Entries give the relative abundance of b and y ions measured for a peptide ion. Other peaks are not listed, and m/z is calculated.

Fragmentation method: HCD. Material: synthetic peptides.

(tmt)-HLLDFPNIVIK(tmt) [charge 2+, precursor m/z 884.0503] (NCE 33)
367.229 <60> <b1>
376.276 <53> <y1>
428.250 <2> <b5²⁺>
476.776 <2> <b6²⁺>
480.313 <46> <b2>
489.360 <34> <y2>
533.798 <7> <b7²⁺>
588.428 <24> <y3>
590.340 <7> <b8²⁺>
593.397 <23> <b3>
701.512 <3> <y4>
708.424 <100> <b4>
815.555 <4> <y5>
855.493 <51> <b5>
912.608 <58> <y6>
952.545 <2> <b6>
1059.676 <52> <y7>
1066.588 <6> <b7>
1174.703 <20> <y8>
1179.672 <9> <b8>
1278.741 <11> <b9>
1287.787 <18> <y9>
1391.825 <8> <b10>
1400.871 <15> <y10>

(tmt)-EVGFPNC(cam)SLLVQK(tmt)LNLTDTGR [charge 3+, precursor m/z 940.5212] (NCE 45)
175.119 <31> <y1>
232.140 <6> <y2>
333.188 <73> <y3>
359.213 <75> <b1>
448.215 <7> <y4>
458.281 <31> <b2>
515.303 <78> <b3>
549.263 <6> <y5>
662.371 <100> <b4>
687.899 <2> <y10²⁺>
737.433 <2> <y11²⁺>
776.390 <8> <y7>
850.517 <1> <y13²⁺>
873.467 <15> <b6>
889.474 <11> <y8>
1033.497 <4> <b7>
1079.608 <2> <b15²⁺>
1120.529 <7> <b8>
1233.614 <5> <b9>
1246.732 <4> <y9>
1346.698 <3> <b10>
1374.790 <4> <y10>
1473.859 <5> <y11>
1586.943 <3> <y12>

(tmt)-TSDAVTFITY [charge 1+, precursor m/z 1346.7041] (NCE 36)
283.129 <1> <y2>
331.218 <9> <b1>
418.250 <5> <b2>
533.277 <100> <b3>
604.314 <64> <b4>
703.382 <44> <b5>
804.430 <37> <b6>
951.498 <14> <b7>
1064.583 <3> <b8>

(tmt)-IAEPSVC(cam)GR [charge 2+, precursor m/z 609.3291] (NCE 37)
175.119 <17> <y1>
232.140 <9> <y2>
338.166 <1> <y6²⁺>
343.254 <41> <b1>
392.171 <5> <y3>
414.291 <28> <b2>
491.239 <3> <y4>
543.334 <66> <b3>
578.271 <3> <y5>
640.387 <3> <b4>
675.324 <100> <y6>
727.419 <34> <b5>
804.367 <14> <y7>
826.487 <21> <b6>
875.404 <66> <y8>
986.518 <7> <b7>